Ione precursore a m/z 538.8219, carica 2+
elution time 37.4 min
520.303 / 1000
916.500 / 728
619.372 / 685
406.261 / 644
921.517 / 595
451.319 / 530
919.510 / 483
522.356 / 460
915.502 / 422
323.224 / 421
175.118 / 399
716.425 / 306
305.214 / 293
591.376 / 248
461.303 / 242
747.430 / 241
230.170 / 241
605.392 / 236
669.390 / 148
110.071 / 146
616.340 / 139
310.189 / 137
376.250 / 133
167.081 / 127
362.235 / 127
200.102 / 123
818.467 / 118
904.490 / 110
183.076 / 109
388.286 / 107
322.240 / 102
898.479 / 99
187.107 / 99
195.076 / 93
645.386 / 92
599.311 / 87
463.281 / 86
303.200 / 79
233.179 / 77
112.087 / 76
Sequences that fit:
#1 [+304.2071]-GVPSAVSR (confidence 0.90)
Modified residues: a TMTpro tag on the N-terminus | Calculated mass: 1075.6310 Da | Explained intensity: 17% | Source protein: Gamma-tubulin complex component 3 (TUBGCP3, Q96CW5) | Neutral mass: 1075.629 Da | Order not shown by the fragments: P3-S4, V6-S7
Ions assigned: 175.118 (y(1)+); 616.340 (y(6)+); 362.235 (b(1)+); 461.303 (b(2)+); 645.386 (b(4)+); 716.425 (b(5)+); 599.311 (y(6)-NH3+); 112.087 (immonium R-NH3); 305.214 (whole tag)

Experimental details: Organism(s): Homo sapiens. Proteins were cut into peptides with trypsin. How were the spectra acquired? On Orbitrap Exploris 480, using HCD.